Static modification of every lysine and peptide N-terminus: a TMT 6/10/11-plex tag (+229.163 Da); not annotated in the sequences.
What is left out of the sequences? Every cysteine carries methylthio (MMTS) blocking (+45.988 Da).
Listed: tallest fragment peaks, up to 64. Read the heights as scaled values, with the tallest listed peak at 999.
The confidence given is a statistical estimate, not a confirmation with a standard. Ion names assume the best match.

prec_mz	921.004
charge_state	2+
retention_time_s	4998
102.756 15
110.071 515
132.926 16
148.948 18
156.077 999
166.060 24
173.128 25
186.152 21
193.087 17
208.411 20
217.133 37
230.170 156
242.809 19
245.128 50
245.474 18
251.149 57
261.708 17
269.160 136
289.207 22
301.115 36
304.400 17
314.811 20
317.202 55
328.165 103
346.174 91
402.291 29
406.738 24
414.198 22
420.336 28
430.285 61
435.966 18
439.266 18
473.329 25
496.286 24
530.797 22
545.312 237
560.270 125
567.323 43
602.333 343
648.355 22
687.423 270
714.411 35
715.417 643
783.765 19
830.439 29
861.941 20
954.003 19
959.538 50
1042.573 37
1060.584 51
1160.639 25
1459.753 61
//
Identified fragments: 156.08 -> y(1)+ +H; 269.16 -> y(2)+ +I; 439.27 -> y(4)+ +GL; 496.29 -> y(5)+ +G; 567.32 -> y(6)+ +A; 317.20 -> b(1)+ +S; 430.29 -> b(2)+ +L; 545.31 -> b(3)+ +D; 602.33 -> b(4)+ +G; 715.42 -> b(5)+ +I; 959.54 -> b(7)+ +PF; 1060.58 -> b(8)+ +T; 1459.75 -> b(13)+; 251.15 -> y(2)-H2O+; 1042.57 -> b(8)-H2O+; 289.21 -> a(1)+; 402.29 -> a(2)+; 687.42 -> a(5)+; 217.13 -> PF-CO internal; 245.13 -> PF internal; 301.12 -> DAGG internal; 328.17 -> PFT-H2O internal; 346.17 -> PFT internal; 560.27 -> PFTVD internal; 110.07 -> imm H; 230.17 -> tag ion
Candidates: {"SLDGIPFTVDAGGLIH": "99%"}
PTMs: only the fixed ones | Chemical formula: C81[13C]4H134N19[15N]O25 | Monoisotopic mass: 1839.9934 Da | Share of listed intensity explained: 88% | Cleavages seen: 13 of 15 | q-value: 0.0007 | Protein match: LIM domain containing preferred translocation partner in lipoma (LPP, G1T1X2) | Position in protein: 509-524 | Protein's organism: Oryctolagus cuniculus

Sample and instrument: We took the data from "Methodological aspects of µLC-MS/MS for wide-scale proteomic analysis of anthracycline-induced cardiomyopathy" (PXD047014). The sample was prepared from Oryctolagus cuniculus. Conditions of this sample: strain: New Zealand White; material: left ventricular myocardium; tmt channels: daunorubicin-treated and saline control, 3 animals each. The peptides result from digestion with trypsin. Mass spectrometer Q Exactive, fragmentation HCD.